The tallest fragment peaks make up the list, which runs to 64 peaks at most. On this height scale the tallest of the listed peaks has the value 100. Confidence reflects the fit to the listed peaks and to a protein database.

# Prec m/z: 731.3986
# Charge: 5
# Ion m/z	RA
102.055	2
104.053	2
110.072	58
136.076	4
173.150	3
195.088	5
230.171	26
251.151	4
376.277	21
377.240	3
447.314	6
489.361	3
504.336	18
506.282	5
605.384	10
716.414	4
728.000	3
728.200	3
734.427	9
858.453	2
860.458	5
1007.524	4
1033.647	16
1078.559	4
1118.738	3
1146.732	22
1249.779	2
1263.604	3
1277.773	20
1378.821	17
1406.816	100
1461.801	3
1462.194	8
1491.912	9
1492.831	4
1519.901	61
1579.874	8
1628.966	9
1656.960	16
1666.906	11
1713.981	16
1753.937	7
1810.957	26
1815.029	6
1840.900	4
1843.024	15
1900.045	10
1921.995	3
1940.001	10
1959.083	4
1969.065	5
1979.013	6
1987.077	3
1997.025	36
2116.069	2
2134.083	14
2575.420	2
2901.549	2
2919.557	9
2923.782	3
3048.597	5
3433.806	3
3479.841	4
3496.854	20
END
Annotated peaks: 376.277 y1; 447.314 y2; 504.336 y3; 605.384 y4; 734.427 y5; 1007.524 y8; 1078.559 y9; 1492.831 y11; 1579.874 y12; 1666.906 y13; 1753.937 y14; 1810.957 y15; 1940.001 y16; 1997.025 y17; 2134.083 y18; 377.240 b1; 506.282 b2; 1033.647 b5; 1146.732 b6; 1277.773 b7; 1406.816 b8; 1519.901 b9; 1656.960 b10; 1713.981 b11; 1843.024 b12; 1900.045 b13; 1987.077 b14; 2575.420 b18; 2919.557 b22; 3048.597 b23; 716.414 y5-H2O; 1921.995 y16-H2O; 1979.013 y17-H2O; 2116.069 y18-H2O; 1969.065 b14-H2O; 2901.549 b22-H2O; 1118.738 a6; 1249.779 a7; 1378.821 a8; 1491.912 a9; 1628.966 a10; 1815.029 a12; 1959.083 a14; 728.000 precursor-NH3^5; 195.088 int HG; 251.151 int LH; 102.055 immonium E; 104.053 immonium M; 110.072 immonium H; 230.171 whole tag; 728.200 precursor-NH3^5 isotope
Suggested sequence: [+229.1629]-FELGK[+229.1629]LMELHGEGSSSGK[+229.1629]ATGDETGAK[+229.1629] - confident, 99%
Chemical formula: C147[13C]16H266N36[15N]4O51S
Calculated monoisotopic mass: 3651.9590 Da
Error: -0.6 ppm
Explained intensity: 91%
From protein: Small ribosomal subunit protein eS1 (RPS3A, P61247)
Species: Homo sapiens
Order not shown by the fragments: L3-K5, G17-K18, T20-D22

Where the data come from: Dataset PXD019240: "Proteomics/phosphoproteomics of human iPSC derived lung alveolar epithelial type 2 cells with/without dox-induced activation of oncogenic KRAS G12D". Species: Homo sapiens. Recorded for this sample: strain: iPSC line with NKX2-1 GFP and SFTPC tdTomato reporters; material: iPSC-derived alveolar epithelial type 2 cells; genotype: doxycycline-inducible KRAS G12D in AAVS1; extract: whole proteome; tmt mix: doxycycline vs vehicle. Cleaved with trypsin. Spectra were acquired on Q Exactive HF-X. Fragments with a clear isotope pattern were recalculated as singly charged ions.